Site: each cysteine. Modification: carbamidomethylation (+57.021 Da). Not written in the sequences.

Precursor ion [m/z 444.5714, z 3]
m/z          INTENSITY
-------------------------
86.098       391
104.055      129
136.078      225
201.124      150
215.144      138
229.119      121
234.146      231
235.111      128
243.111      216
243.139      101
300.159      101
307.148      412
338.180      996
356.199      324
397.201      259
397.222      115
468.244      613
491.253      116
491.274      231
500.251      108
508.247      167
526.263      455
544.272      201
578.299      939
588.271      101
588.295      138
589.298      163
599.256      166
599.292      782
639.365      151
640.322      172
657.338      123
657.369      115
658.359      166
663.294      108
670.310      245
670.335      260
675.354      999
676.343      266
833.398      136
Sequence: NQLTSLPSAICK, probability 0.99
Modified residues: only the fixed ones | Monoisotopic mass: 1330.6915 Da | Mass error: +0.7 ppm | Bonds covered: 7 of 11 | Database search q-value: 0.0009 | Protein: Protein flightless-1 homolog (FLII, Q13045) | Organism: Homo sapiens | Neutral mass: 1330.692 Da
Fragment matches:
m/z 307.15: y2
m/z 491.27: y4
m/z 578.30: y5
m/z 675.35: y6
m/z 338.18: y6++
m/z 243.11: b2
m/z 356.20: b3
m/z 544.27: b5
m/z 657.37: b6
m/z 657.34: y6-H2O
m/z 526.26: b5-H2O
m/z 639.37: b6-H2O
m/z 640.32: b6-NH3
m/z 201.12: int. SL
m/z 86.10: Imm-L/I

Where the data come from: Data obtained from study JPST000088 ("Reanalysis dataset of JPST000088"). The biological source of the sample is Homo sapiens. Raw data were re-searched with three search engines and a combined score under target-decoy FDR control. Runs are repeated analyses of the same fibroblast line, with no experimental groups. Proteins were digested with trypsin. Measurements were performed with TripleTOF 5600 as the instrument.